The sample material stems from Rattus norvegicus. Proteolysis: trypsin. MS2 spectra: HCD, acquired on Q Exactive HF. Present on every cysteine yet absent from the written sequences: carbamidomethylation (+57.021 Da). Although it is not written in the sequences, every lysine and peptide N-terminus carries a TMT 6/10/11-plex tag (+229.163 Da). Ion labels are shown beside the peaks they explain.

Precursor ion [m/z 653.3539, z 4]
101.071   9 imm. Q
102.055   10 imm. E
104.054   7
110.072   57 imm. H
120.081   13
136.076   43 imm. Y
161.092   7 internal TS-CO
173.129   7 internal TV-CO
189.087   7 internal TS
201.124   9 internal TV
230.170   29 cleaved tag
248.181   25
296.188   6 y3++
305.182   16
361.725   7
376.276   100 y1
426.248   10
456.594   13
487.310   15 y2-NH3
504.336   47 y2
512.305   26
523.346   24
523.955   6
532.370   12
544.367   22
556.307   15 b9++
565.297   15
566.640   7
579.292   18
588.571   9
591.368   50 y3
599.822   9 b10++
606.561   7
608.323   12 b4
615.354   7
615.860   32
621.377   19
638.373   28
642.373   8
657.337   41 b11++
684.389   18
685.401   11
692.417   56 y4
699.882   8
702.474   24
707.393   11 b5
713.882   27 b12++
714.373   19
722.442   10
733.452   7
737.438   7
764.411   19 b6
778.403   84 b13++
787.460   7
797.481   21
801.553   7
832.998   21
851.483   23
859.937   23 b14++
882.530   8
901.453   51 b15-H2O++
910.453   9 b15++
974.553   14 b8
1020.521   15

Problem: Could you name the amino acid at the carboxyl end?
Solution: The residue is lysine (K).

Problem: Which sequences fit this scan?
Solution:
- GAYSVGPLHSDLEYTVTSQK: 0.99

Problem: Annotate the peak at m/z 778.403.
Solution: m/z 778.403 is due to b13++, that is, the first 13 residues (GAYSVGPLHSDLE), charge 2+.

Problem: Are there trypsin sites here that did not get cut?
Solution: Missed cleavages: none.

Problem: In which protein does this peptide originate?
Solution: Nodal modulator 1 (Nomo1, D3ZSA9), residues 828 to 847.